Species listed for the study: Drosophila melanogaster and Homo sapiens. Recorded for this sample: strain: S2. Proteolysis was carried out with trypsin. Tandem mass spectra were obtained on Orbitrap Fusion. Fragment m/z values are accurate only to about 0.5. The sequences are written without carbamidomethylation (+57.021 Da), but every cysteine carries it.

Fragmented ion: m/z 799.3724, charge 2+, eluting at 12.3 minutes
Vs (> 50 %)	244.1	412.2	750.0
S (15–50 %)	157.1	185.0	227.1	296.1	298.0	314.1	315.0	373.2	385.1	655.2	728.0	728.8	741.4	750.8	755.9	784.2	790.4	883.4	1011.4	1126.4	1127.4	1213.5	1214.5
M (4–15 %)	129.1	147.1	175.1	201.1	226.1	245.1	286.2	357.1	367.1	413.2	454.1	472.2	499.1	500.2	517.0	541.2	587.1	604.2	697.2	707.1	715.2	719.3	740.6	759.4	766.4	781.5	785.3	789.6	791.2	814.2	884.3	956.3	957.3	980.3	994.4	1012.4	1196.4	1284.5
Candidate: SPEASDQVENEPAPK (confident, 99%)
Chemical formula: C66H104N18O28
Explained intensity: 69%
Backbone bonds with an ion: 13 of 14
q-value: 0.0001
Organism: Drosophila melanogaster
Peaks accounted for: 129.1 y1-H2O | 147.1 y1 | 157.1 a2 | 185.0 b2 | 226.1 y2-H2O | 227.1 y2-NH3 | 244.1 y2 | 286.2 a3 | 296.1 b3-H2O | 298.0 y3-NH3 | 314.1 b3 | 357.1 a4 | 367.1 b4-H2O | 385.1 b4 | 412.2 y4 | 413.2 y4 isotope | 454.1 b5-H2O | 472.2 b5 | 541.2 y5 | 587.1 b6 | 655.2 y6 | 697.2 b7-H2O | 715.2 b7 | 755.9 y14 2+ | 766.4 y7-H2O | 784.2 y7 | 785.3 y7 isotope | 790.4 parent-H2O 2+ | 814.2 b8 | 883.4 y8 | 884.3 y8 isotope | 994.4 y9-NH3 | 1011.4 y9 | 1012.4 y9 isotope | 1126.4 y10 | 1127.4 y10 isotope | 1196.4 y11-NH3 | 1213.5 y11 | 1214.5 y11 isotope | 1284.5 y12